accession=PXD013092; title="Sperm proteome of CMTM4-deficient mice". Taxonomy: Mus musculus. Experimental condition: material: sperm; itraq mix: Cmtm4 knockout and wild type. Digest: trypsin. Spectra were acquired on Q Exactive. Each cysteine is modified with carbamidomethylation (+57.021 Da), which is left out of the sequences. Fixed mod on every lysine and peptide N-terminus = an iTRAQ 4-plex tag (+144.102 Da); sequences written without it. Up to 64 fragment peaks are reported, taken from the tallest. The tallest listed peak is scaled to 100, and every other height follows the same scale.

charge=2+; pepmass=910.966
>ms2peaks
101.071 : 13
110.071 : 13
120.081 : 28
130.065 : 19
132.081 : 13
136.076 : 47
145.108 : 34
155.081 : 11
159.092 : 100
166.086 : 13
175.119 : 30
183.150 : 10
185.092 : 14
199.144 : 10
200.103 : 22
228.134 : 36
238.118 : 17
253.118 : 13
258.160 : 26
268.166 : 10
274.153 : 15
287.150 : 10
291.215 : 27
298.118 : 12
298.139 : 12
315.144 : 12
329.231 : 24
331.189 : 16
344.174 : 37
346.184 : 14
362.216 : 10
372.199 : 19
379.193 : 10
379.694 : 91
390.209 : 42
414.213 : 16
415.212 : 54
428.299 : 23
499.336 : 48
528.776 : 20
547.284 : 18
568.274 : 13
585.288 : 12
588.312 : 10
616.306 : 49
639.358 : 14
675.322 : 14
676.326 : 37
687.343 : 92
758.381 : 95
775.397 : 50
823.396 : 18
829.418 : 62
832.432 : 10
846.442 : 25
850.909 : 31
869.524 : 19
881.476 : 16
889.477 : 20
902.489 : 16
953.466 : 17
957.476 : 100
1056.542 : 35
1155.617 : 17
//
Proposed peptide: GSTPEAAAQVVQWVSF
Posterior probability: 99%
Modified residues: only the fixed ones
Elemental formula: C80[13C]3H125N20[15N]O25
Matched intensity: 43%
Bonds covered: 10 of 15
Protein match: Elongation factor 1-gamma (Eef1g, Q9D8N0)
Position in protein: 86-101
Species: Mus musculus
Specificity: one end was not made by the enzyme
Marked peaks: b9 957.476, immonium W 159.092, b7 758.381, b6 687.343, b8 829.418, b5 616.306, b3 390.209, b10 1056.542, tag ion 145.108, immonium F 120.081, b3-H2O 372.199, b11 1155.617, int. VQW 414.213, int. PEAAAQ 568.274, y1 166.086, y2 253.118, immonium Q 101.071, int. PEA 298.139, a3 362.216, a5 588.312